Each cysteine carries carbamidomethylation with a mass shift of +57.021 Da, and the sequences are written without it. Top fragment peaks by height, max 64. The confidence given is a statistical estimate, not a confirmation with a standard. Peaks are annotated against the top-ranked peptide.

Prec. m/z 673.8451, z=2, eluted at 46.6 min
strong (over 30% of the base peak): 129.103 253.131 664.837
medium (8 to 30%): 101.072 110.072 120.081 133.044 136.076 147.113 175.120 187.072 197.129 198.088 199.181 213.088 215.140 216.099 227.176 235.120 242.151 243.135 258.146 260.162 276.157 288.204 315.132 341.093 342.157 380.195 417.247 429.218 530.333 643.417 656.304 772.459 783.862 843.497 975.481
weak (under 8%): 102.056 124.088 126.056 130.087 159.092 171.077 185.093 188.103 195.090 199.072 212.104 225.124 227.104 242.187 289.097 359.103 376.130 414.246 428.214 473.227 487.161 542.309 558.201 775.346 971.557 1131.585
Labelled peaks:
- y1, 175.120
- y2, 288.204
- y3, 417.247
- y4, 530.333
- y5, 643.417
- y6, 772.459
- y7, 843.497
- y8, 971.557
- y9, 1131.585
- b2, 216.099
- b3, 376.130
- b2-H2O, 198.088
- b2-NH3, 199.072
- b3-NH3, 359.103
- b4-NH3, 487.161
- b5-NH3, 558.201
- a1, 101.072
- a2, 188.103
- precursor-H2O^2+, 664.837
- E immonium, 102.056
- C(cam) immonium, 133.044
Proposed sequence: QSCQAEIIELR
Confidence: 0.99
Modified residues: only the fixed ones
Error: +7.2 ppm
Explained intensity: 32%
Neutral mass: 1345.676 Da
Specificity: one end was not made by the enzyme

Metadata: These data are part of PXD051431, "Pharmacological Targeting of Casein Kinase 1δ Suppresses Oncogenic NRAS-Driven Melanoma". This one is from Homo sapiens. Recorded for this sample: strain: SK-MEL-103; material: cells; treatment: bait: FLAG-S-NRAS Q61R; extract: tandem affinity purification (anti-FLAG then S-protein). Digestion was done with trypsin. Instrument: Q Exactive, HCD.